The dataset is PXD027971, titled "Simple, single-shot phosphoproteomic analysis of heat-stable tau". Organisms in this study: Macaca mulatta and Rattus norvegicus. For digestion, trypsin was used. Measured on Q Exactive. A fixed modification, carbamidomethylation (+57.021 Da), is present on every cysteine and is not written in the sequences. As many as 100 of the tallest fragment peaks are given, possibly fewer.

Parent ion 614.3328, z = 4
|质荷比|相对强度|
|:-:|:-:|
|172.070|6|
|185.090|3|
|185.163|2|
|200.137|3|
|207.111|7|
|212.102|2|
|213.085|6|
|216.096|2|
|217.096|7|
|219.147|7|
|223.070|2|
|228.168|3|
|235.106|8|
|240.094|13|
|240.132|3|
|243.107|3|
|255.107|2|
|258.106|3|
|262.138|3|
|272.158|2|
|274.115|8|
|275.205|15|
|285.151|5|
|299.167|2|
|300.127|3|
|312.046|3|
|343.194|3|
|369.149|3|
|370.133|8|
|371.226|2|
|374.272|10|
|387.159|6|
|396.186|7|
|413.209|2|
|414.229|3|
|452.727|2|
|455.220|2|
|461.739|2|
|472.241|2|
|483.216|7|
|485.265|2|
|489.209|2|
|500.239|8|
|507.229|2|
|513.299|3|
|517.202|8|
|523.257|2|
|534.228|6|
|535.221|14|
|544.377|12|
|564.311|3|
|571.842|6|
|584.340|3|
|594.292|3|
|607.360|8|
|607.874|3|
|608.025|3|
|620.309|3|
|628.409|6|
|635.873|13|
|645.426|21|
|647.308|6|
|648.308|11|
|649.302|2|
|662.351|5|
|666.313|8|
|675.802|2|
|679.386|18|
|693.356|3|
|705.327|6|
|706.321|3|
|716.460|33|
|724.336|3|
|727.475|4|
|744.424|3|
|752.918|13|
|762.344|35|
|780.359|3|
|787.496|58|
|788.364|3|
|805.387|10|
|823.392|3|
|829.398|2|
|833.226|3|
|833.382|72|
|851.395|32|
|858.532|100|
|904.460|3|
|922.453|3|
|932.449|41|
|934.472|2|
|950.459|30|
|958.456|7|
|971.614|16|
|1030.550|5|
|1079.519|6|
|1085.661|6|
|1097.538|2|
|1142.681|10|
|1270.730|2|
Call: EQASHLGGAVFSGAGNIAAATGLVKK
Posterior probability: 99%
Monoisotopic mass: 2453.3027 Da
Precursor mass error: -0.2 ppm
Bond coverage: 18 of 25
Marked peaks:
| m/z | ion |
|---|---|
| 275.205 | y2 |
| 374.272 | y3 |
| 544.377 | y5 |
| 645.426 | y6 |
| 716.460 | y7 |
| 787.496 | y8 |
| 858.532 | y9 |
| 971.614 | y10 |
| 1085.661 | y11 |
| 1142.681 | y12 |
| 571.842 | y12++ |
| 607.360 | y13++ |
| 1270.730 | y14 |
| 635.873 | y14++ |
| 679.386 | y15++ |
| 752.918 | y16++ |
| 258.106 | b2 |
| 666.313 | b6 |
| 780.359 | b8 |
| 851.395 | b9 |
| 950.459 | b10 |
| 240.094 | b2-H2O |
| 535.221 | b5-H2O |
| 648.308 | b6-H2O |
| 705.327 | b7-H2O |
| 762.344 | b8-H2O |
| 833.382 | b9-H2O |
| 932.449 | b10-H2O |
| 1079.519 | b11-H2O |
| 823.392 | a9 |
| 172.070 | internal GN |
| 207.111 | internal FS-CO |
| 216.096 | internal SGA |
| 217.096 | internal FS-H2O |
| 228.168 | internal VK |
| 235.106 | internal FS |
| 243.107 | internal AGN |
| 272.158 | internal TGL |
| 285.151 | internal GNI |
| 299.167 | internal NIA |
| 300.127 | internal GAGN |
| 343.194 | internal ATGL |
| 371.226 | internal TGLV |